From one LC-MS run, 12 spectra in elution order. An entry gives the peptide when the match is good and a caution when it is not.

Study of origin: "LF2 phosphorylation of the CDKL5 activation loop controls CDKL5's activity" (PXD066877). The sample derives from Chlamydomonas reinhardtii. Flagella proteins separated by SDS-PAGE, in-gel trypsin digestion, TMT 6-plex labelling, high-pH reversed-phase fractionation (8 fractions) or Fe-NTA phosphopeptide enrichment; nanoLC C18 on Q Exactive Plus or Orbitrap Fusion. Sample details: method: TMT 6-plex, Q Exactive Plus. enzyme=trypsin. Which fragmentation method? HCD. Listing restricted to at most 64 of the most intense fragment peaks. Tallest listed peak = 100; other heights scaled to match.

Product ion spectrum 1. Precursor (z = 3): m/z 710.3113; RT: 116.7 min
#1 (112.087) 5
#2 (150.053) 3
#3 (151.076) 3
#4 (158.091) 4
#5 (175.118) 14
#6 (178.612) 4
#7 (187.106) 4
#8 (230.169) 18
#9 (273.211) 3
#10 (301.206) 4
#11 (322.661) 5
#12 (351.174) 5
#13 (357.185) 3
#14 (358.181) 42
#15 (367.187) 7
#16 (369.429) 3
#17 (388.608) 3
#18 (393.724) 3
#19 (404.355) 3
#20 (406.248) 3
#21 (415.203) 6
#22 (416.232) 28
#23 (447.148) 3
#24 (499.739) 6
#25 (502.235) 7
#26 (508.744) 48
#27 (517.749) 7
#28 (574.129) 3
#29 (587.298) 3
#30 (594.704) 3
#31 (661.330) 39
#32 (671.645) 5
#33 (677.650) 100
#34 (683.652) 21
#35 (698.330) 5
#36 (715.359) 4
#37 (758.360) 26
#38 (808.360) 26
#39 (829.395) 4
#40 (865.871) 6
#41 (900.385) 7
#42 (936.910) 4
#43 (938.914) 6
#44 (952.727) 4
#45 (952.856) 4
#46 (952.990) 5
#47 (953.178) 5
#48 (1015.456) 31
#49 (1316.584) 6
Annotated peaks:
- 175.118: y1 +R
- 301.206: b1 +[TMT6plex]-A
- 416.232: b2 +D
- 587.298: b5 +GGG
- 758.360: b8 +GGG
- 829.395: b9 +A
- 1015.456: b11 +AD
- 1316.584: b14 +VSD
- 158.091: y1-17
- 358.181: y4-18
- 502.235: y6-98
- 715.359: y8-98
- 508.744: y11-98^2
- 808.360: y20-98^2
- 865.871: y21-98^2
- 273.211: a1
- 677.650: parent-98^3
- 187.106: internal VS
- 112.087: imm(R-17)
- 230.169: intact tag
Suggested sequence: [TMT6plex]-ADGGGGGGAADVSDGRGS[Phospho]GGSR, 0.70; alternatively [TMT6plex]-ADGGGGGGAADVSDGRGSGGS[Phospho]R, 0.15
Positional isomers that this scan does not fully resolve.

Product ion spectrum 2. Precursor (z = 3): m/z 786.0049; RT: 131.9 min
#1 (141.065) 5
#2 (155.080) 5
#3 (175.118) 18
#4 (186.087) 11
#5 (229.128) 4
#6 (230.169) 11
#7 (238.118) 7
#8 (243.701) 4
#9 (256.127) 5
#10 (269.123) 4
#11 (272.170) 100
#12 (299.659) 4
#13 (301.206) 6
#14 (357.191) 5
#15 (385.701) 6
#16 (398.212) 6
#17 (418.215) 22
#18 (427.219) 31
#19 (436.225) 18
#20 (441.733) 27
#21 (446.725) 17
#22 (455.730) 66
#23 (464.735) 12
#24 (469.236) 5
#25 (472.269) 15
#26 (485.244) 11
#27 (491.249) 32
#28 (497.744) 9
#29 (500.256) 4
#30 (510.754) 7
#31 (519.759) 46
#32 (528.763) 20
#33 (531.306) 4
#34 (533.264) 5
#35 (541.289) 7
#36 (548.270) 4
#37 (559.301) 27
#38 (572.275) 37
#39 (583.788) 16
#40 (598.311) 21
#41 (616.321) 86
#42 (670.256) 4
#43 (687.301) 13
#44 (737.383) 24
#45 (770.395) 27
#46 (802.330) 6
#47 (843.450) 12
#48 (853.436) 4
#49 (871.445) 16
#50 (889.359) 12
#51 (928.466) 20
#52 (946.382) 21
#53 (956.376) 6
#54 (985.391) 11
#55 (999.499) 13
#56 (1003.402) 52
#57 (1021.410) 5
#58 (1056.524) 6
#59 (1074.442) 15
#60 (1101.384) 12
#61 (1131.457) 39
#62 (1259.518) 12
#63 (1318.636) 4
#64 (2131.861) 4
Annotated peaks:
- 175.118: y1 +R
- 272.170: y2 +P
- 670.256: y6
- 1101.384: y11
- 301.206: b1 +[TMT6plex]-A
- 472.269: b4 +GGG
- 559.301: b5 +S
- 616.321: b6 +G
- 770.395: b8 +PG
- 871.445: b9 +T
- 928.466: b10 +G
- 999.499: b11 +A
- 1056.524: b12 +G
- 398.212: y4-98
- 485.244: y5-98
- 572.275: y6-98
- 687.301: y7-98
- 802.330: y8-98
- 889.359: y9-98
- 946.382: y10-98
- 1003.402: y11-98
- 1074.442: y12-98
- 1131.457: y13-98
- 1259.518: y15-98
- 541.289: b5-18
- 598.311: b6-18
- 853.436: b9-18
- 531.306: a5
- 843.450: a9
- 155.080: internal GP
- 186.087: internal GAG
- 238.118: internal PGT-18
- 256.127: internal PGT
- 230.169: intact tag
Suggested sequence: [TMT6plex]-AGGGSGPGTGAGAGAGGSDDSSGS[Phospho]PR, 0.95

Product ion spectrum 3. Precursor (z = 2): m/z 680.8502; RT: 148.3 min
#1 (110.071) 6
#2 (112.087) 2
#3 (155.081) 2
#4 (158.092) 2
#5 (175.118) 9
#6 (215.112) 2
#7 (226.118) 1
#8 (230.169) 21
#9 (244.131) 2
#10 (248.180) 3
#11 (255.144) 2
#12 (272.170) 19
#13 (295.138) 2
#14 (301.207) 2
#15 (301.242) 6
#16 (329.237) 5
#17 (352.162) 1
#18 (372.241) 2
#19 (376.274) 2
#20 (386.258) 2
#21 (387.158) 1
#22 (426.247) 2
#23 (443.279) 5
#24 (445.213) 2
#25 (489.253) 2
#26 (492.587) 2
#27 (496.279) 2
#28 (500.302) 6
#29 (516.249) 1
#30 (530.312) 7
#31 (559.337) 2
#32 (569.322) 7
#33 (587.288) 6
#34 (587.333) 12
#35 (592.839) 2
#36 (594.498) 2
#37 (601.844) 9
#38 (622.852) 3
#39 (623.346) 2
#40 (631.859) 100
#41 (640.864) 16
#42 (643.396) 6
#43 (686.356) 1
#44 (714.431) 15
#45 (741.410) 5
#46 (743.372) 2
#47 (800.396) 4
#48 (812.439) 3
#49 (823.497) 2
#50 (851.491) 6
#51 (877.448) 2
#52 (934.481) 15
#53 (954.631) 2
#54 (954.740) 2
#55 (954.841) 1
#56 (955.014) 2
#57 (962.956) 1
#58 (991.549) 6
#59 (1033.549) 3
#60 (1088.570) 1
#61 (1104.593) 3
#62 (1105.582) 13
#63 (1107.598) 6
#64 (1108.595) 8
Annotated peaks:
- 175.118: y1 +R
- 272.170: y2 +P
- 329.237: b1 +[TMT6plex]-V
- 386.258: b2 +G
- 443.279: b3 +G
- 530.312: b4 +S
- 643.396: b5 +I
- 714.431: b6 +A
- 851.491: b7 +H
- 426.247: b7^2
- 158.092: y1-17
- 255.144: y2-17
- 934.481: y10-98
- 991.549: b9-98
- 496.279: b9-98^2
- 301.242: a1
- 823.497: a7
- 631.859: parent-98^2
- 110.071: imm(H)
- 112.087: imm(R-17)
- 230.169: intact tag
Suggested sequence: [TMT6plex]-VGGSIAHAS[Phospho]PR, 0.99

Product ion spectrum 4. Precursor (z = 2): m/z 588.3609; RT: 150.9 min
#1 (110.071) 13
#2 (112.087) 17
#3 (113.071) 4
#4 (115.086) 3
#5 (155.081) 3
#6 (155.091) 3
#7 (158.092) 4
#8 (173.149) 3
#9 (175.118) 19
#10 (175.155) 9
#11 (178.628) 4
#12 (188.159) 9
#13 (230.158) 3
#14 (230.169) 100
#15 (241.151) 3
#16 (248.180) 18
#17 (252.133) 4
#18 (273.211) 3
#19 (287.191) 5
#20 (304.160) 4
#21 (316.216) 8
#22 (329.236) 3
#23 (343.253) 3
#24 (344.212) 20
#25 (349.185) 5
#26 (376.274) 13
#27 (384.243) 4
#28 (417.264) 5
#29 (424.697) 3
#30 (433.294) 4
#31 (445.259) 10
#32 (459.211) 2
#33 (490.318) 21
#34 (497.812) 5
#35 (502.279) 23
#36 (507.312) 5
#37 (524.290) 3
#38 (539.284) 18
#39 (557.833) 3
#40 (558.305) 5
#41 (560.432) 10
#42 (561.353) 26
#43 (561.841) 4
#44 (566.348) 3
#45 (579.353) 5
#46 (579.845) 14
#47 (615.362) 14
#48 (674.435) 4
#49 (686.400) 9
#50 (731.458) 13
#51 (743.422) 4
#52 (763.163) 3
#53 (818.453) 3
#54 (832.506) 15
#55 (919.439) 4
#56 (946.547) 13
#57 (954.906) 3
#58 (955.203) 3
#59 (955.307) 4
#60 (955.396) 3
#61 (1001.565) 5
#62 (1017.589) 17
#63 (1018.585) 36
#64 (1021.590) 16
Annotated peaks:
- 376.274: y1 +K[TMT6plex]
- 433.294: y2 +G
- 490.318: y3 +G
- 561.353: y4 +A
- 674.435: y5 +I
- 731.458: y6 +G
- 832.506: y7 +T
- 344.212: b1 +[TMT6plex]-N
- 445.259: b2 +T
- 502.279: b3 +G
- 615.362: b4 +I
- 686.400: b5 +A
- 743.422: b6 +G
- 316.216: a1
- 417.264: a2
- 579.353: parent-18^2
- 579.845: parent-17^2
- 230.169: intact tag
Suggested sequence: [TMT6plex]-NTGIAGGK[TMT6plex], 0.99

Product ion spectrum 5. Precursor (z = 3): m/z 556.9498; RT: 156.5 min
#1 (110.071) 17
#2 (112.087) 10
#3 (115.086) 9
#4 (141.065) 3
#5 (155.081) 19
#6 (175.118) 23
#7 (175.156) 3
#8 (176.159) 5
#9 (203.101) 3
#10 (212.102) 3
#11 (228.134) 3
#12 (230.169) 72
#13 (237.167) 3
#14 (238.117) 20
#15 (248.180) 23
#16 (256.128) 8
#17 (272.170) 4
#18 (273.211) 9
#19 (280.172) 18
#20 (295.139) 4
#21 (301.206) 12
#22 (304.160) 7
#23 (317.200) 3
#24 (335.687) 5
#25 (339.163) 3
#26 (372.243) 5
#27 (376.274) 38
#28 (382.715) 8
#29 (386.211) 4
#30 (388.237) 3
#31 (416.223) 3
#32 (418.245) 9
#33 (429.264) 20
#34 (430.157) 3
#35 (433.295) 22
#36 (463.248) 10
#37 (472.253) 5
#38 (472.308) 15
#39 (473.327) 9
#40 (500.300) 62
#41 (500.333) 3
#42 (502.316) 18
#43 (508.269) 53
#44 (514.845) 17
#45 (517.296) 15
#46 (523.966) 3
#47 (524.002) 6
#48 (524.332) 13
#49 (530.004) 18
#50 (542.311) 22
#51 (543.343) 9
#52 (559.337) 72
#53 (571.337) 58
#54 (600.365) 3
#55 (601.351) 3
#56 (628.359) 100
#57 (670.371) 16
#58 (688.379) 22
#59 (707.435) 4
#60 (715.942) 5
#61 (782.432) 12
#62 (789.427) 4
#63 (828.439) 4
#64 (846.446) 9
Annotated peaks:
- 376.274: y1 +K[TMT6plex]
- 433.295: y2 +G
- 301.206: b1 +[TMT6plex]-A
- 372.243: b2 +A
- 429.264: b3 +G
- 500.300: b4 +A
- 571.337: b5 +A
- 628.359: b6 +G
- 782.432: b8 +PG
- 502.316: y3-98
- 559.337: y4-98
- 280.172: y4-98^2
- 688.379: y5-98
- 789.427: y6-98
- 846.446: y7-98
- 472.253: y8-98^2
- 273.211: a1
- 472.308: a4
- 543.343: a5
- 600.365: a6
- 155.081: internal GP
- 212.102: internal GPG
- 238.117: internal PGT-18
- 256.128: internal PGT
- 230.169: intact tag
Suggested sequence: [TMT6plex]-AAGAAGPGTEGS[Phospho]GK[TMT6plex], 0.99

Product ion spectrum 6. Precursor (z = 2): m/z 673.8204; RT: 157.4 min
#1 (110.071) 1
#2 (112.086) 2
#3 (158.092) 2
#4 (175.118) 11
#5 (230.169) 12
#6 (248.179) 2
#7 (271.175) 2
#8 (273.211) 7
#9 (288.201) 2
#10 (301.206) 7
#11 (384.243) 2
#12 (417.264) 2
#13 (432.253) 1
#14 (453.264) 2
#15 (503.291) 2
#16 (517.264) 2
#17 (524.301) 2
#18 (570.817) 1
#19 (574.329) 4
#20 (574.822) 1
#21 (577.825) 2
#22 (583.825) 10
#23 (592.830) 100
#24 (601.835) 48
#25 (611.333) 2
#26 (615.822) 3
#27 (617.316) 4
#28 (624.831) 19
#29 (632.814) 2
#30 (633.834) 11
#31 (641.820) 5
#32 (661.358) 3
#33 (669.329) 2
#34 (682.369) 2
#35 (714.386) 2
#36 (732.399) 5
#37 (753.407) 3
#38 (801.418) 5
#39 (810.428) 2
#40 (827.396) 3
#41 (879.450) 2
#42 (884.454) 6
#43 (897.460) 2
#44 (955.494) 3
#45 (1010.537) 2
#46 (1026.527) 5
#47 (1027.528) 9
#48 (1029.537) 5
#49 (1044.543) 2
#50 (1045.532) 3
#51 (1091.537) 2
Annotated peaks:
- 175.118: y1 +R
- 288.201: y2 +L
- 432.253: y4 +GS
- 503.291: y5 +A
- 574.329: y6 +A
- 661.358: y7 +S
- 732.399: y8 +A
- 301.206: b1 +[TMT6plex]-A
- 158.092: y1-17
- 271.175: y2-17
- 714.386: y8-18
- 801.418: y9-98
- 384.243: b2-64
- 517.264: b3-98
- 273.211: a1
- 624.831: parent-98^2
- 641.820: parent-64^2
- 112.086: imm(R-17)
- 230.169: intact tag
Suggested sequence: [TMT6plex]-AM[Oxidation]S[Phospho]ASAAGSLR, 0.99

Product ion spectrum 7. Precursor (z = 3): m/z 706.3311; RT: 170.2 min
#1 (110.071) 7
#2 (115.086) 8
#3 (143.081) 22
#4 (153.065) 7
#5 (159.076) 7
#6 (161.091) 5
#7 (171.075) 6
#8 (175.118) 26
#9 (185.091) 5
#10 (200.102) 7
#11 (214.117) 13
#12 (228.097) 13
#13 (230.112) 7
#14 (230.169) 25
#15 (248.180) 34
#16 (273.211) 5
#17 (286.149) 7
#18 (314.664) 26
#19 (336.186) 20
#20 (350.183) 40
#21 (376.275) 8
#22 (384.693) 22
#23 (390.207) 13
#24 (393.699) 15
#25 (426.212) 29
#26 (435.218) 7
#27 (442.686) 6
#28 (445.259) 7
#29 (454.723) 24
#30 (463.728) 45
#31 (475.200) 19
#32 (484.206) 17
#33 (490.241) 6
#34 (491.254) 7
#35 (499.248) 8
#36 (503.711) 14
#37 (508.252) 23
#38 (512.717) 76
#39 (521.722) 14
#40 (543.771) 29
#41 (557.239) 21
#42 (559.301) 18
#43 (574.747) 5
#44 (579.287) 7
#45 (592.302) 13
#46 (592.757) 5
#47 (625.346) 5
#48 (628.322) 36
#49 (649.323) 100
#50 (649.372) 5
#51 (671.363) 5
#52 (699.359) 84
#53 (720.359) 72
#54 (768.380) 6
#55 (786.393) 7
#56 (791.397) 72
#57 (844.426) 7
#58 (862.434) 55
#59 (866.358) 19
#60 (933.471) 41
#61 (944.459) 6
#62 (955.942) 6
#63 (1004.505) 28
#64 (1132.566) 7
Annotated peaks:
- 175.118: y1 +R
- 390.207: y3 +SQ
- 491.254: y4 +T
- 592.302: y5 +T
- 649.323: y6 +G
- 720.359: y7 +A
- 791.397: y8 +A
- 862.434: y9 +A
- 933.471: y10 +A
- 1004.505: y11 +A
- 1132.566: y13 +GA
- 445.259: b3 +[TMT6plex]-ASG
- 559.301: b4 +N
- 286.149: y2-17
- 844.426: y9-18
- 628.322: b5-98
- 699.359: b6-98
- 786.393: b7-98
- 866.358: b7-18
- 944.459: b9-98
- 273.211: a1
- 115.086: internal AA-28
- 143.081: internal AA
- 159.076: internal AS
- 200.102: internal GAA
- 214.117: internal AAA
- 230.112: internal TGA
- 230.169: intact tag
Suggested sequence: [TMT6plex]-ASGNS[Phospho]ASTGAAAAAAGTTSQR, 0.99

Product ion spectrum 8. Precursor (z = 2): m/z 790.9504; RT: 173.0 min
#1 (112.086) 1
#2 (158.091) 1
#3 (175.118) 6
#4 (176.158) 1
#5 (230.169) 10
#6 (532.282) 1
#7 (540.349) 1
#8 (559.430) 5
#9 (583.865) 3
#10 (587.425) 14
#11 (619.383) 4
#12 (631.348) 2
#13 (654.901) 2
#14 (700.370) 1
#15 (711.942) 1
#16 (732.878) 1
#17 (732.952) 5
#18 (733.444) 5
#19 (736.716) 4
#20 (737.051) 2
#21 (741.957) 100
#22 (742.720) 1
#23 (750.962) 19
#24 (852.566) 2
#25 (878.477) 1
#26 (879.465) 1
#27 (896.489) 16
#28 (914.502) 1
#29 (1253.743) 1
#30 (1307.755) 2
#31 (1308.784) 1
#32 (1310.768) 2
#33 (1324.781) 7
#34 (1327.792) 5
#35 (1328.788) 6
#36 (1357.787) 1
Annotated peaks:
- 175.118: y1 +R
- 532.282: y6
- 631.348: y7 +V
- 587.425: b1 +[TMT6plex]-K[TMT6plex]
- 158.091: y1-17
- 700.370: y8-98
- 896.489: y10-98
- 852.566: b4-98
- 540.349: b7-98^2
- 583.865: b8-98^2
- 619.383: b9-98^2
- 1308.784: b10-98
- 654.901: b10-98^2
- 559.430: a1
- 741.957: parent-98^2
- 112.086: imm(R-17)
- 230.169: intact tag
Suggested sequence: [TMT6plex]-K[TMT6plex]PVS[Phospho]VAGSAAR, 0.99

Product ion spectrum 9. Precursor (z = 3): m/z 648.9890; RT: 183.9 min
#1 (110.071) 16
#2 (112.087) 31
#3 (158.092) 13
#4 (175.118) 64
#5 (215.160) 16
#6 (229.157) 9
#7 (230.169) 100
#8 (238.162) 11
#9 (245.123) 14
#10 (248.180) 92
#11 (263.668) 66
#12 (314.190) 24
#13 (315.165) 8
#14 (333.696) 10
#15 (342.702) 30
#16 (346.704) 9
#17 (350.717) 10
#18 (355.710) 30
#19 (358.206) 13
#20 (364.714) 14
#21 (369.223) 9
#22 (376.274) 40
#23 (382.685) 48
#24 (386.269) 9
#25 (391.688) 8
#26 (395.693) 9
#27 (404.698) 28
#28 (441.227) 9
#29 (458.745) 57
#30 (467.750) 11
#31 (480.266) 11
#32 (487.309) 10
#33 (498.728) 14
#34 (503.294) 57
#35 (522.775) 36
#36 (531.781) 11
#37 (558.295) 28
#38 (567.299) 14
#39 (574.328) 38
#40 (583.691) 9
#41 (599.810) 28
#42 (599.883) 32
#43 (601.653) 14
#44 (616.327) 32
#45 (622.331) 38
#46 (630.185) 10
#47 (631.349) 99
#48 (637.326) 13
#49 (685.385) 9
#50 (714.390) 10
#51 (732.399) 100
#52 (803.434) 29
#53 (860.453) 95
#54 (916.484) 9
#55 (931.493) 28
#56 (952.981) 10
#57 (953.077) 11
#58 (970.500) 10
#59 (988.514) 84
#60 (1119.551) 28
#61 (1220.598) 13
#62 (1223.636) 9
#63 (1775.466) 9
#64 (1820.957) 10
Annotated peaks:
- 175.118: y1 +R
- 503.294: y5
- 574.328: y6 +A
- 631.349: y7 +G
- 732.399: y8 +T
- 803.434: y9 +A
- 860.453: y10 +G
- 931.493: y11 +A
- 988.514: y12 +G
- 1119.551: y13 +M
- 1220.598: y14 +T
- 386.269: b1 +[TMT6plex]-R
- 229.157: b2^2 +A
- 158.092: y1-17
- 245.123: y2-17
- 358.206: y3-17
- 714.390: y8-18
- 970.500: y12-18
- 263.668: b3-98^2
- 314.190: b4-98^2
- 364.714: b5-98^2
- 404.698: b5-18^2
- 916.484: b7-98
- 458.745: b7-98^2
- 498.728: b7-18^2
- 522.775: b9-98^2
- 558.295: b10-98^2
- 637.326: b12-98^2
- 616.327: parent-98^3
- 112.087: imm(R-17)
- 230.169: intact tag
Suggested sequence: [TMT6plex]-RAS[Phospho]TTMGAGATGAGALSR, 0.95

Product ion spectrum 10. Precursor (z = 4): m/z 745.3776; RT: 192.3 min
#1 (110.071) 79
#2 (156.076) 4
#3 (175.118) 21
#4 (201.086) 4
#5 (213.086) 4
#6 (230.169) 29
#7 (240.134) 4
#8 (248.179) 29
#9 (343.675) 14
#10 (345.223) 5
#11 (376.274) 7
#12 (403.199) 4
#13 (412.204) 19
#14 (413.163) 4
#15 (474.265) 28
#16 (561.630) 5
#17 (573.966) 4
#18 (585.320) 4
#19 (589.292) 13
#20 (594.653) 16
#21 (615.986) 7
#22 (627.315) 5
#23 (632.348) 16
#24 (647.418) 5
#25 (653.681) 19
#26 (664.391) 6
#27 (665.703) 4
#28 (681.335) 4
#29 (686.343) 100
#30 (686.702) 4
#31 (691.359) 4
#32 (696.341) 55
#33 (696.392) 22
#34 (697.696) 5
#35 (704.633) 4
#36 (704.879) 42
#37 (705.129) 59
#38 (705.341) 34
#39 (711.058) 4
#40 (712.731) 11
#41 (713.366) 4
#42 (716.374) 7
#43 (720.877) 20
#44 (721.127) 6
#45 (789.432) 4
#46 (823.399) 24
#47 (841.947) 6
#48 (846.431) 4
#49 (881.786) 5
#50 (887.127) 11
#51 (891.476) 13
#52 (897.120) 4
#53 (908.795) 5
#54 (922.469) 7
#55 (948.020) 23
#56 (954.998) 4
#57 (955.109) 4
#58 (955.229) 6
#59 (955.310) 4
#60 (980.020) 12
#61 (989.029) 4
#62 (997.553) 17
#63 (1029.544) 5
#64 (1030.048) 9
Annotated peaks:
- 175.118: y1 +R
- 345.223: y3 +AV
- 474.265: y4 +E
- 589.292: y5 +D
- 686.343: y6 +P
- 343.675: y6^2
- 823.399: y7 +H
- 412.204: y7^2
- 922.469: y8 +V
- 403.199: y7-18^2
- 980.020: b15-98^2
- 1029.544: b16-98^2
- 720.877: parent-98^4
- 413.163: internal PDEA
- 110.071: imm(H)
- 230.169: intact tag
- 721.127: parent-98^4+i
- 1030.048: b16-98^2+i
Suggested sequence: [TMT6plex]-GM[Oxidation]AEEK[TMT6plex]S[Phospho]DRGGTAVLVHPDEAVR, 0.60; alternatively [TMT6plex]-GM[Oxidation]AEEK[TMT6plex]SDRGGT[Phospho]AVLVHPDEAVR, 0.25
Positional isomers that this scan does not fully resolve.

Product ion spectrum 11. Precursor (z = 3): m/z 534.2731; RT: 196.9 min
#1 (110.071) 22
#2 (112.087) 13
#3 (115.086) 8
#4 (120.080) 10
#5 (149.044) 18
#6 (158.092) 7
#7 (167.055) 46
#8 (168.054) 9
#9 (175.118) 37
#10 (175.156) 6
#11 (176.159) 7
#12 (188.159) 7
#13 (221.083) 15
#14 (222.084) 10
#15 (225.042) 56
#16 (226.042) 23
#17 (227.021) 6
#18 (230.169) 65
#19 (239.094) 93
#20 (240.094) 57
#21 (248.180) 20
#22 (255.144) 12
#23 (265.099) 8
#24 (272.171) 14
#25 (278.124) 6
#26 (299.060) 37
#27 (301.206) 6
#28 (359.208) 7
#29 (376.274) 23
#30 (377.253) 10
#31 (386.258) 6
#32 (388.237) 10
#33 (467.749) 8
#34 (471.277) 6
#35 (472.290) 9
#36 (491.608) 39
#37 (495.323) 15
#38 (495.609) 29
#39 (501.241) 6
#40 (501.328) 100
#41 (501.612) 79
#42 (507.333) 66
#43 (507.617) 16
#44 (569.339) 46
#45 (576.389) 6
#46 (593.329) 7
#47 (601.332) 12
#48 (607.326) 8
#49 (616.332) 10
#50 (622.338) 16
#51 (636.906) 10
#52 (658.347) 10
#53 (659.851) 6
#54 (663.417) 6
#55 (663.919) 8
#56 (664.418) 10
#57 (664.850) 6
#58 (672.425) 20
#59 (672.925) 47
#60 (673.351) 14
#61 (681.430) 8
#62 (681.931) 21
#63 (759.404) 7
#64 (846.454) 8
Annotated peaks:
- 175.118: y1 +R
- 272.171: y2 +P
- 472.290: y4 +LS
- 569.339: y5 +P
- 301.206: b1 +[TMT6plex]-A
- 388.237: b2 +S
- 622.338: b4 +FS
- 158.092: y1-17
- 255.144: y2-17
- 467.749: b7-98^2
- 616.332: b10-98^2
- 501.612: parent-98^3
- 112.087: imm(R-17)
- 120.080: imm(F)
- 230.169: intact tag
Suggested sequence: [TMT6plex]-ASFSS[Phospho]SRPLSPR, 0.55; alternatively [TMT6plex]-ASFSSS[Phospho]RPLSPR, 0.40; alternatively [TMT6plex]-ASFS[Phospho]SSRPLSPR, 0.05
Positional isomers that this scan does not fully resolve.

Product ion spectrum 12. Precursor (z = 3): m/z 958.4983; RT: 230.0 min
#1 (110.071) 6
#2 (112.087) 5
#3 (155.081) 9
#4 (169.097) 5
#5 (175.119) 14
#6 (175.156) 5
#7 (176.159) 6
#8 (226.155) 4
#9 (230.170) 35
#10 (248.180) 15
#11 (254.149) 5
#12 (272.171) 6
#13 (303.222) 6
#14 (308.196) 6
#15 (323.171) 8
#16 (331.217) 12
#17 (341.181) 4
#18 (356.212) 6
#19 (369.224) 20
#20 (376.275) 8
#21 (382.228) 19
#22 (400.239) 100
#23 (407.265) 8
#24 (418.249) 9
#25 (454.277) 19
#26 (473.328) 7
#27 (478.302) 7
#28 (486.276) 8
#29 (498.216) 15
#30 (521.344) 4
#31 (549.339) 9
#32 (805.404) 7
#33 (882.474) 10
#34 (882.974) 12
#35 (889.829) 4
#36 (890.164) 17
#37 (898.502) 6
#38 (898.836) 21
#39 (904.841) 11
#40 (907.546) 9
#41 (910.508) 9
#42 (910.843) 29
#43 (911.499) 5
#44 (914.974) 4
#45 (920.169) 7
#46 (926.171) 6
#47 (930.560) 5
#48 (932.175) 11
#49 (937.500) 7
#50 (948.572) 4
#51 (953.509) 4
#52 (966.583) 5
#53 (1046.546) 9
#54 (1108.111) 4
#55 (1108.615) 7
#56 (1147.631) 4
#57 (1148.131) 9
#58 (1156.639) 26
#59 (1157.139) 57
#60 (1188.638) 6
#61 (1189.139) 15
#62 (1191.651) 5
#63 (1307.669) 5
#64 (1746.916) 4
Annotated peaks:
- 175.119: y1 +R
- 272.171: y2 +P
- 369.224: y3 +P
- 486.276: y8^2
- 1188.638: y24^2
- 331.217: b1 +[TMT6plex]-T
- 498.216: b2 +S[Phospho]
- 805.404: b5 +PPL
- 1046.546: b8 +VAA
- 907.546: y8-64
- 454.277: y8-64^2
- 1156.639: y24-64^2
- 400.239: b2-98
- 948.572: b8-98
- 303.222: a1
- 254.149: internal PGV
- 308.196: internal PPL
- 341.181: internal PGVS
- 407.265: internal PPLV
- 478.302: internal PPLVA
- 549.339: internal PPLVAA
- 112.087: imm(R-17)
- 230.170: intact tag
- 1157.139: y24-64^2+i
- 1189.139: y24^2+i
Suggested sequence: [TMT6plex]-TS[Phospho]PPLVAAPGVSVGSGTDLVSM[Oxidation]RPPR, 0.90